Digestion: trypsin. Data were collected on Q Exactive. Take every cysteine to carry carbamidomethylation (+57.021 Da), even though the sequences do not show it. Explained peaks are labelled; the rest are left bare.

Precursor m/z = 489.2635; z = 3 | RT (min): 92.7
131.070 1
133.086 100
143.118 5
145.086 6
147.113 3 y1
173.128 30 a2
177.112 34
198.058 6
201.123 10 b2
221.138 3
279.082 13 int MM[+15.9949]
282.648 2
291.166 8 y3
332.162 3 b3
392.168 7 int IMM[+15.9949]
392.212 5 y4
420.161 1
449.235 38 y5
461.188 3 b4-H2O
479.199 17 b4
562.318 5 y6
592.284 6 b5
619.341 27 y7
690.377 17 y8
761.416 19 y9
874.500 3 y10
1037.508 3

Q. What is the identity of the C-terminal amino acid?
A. K, lysine.

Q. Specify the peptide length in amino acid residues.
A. 15 amino acid residues.

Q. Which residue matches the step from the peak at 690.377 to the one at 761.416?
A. The residue matching the gap of 71.039 is alanine (A), residue mass 71.037.

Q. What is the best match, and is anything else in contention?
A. SIMM[+15.9949]ILAAGLGTGSK - 90% / SIM[+15.9949]MILAAGLGTGSK - 5%